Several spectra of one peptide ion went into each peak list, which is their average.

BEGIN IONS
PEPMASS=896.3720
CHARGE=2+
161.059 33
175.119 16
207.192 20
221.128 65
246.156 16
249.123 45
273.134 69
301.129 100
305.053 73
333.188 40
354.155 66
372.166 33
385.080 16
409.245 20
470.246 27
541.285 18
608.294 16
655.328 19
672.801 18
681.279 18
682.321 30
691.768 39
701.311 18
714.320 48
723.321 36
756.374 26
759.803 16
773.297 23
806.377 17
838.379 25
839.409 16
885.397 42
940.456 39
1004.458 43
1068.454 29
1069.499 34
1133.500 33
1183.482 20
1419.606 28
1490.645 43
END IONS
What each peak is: 175.119 (y1+ +R), 246.156 (y2+ +A), 333.188 (y3+ +S), 470.246 (y4+ +H), 541.285 (y5+ +A), 655.328 (y6+ +N), 756.374 (y7+ +T), 1004.458 (y9+ +TM[+15.9949]), 1133.500 (y10+ +E), 249.123 (b2+ +TF), 839.409 (y8-CH4SO+), 885.397 (y8-H2O+), 940.456 (y9-CH4SO+), 1069.499 (y10-CH4SO+), 672.801 (y12-H3PO4++), 723.321 (y13-H3PO4++), 221.128 (a2+)
Interpretation: TFTT[+79.9663]QETM[+15.9949]TNAHSAR (highly likely, 90%); TFT[+79.9663]TQETM[+15.9949]TNAHSAR (less likely, 5%)
Mods: phosphorylation on T4 and oxidation on M8
Molecular formula: C69H111N22O30PS
Calculated monoisotopic mass: 1790.7295 Da
Matched intensity: 40%
Protein match: Glucose-6-phosphate isomerase (pgi, P0A6T1)
Residues: 209-223
Organism: Escherichia coli
Order not fixed by the main ion series: T1-F2, T3-Q5, T7-M8

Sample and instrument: The sample originates from Escherichia coli. The peptide ions were fragmented by HCD.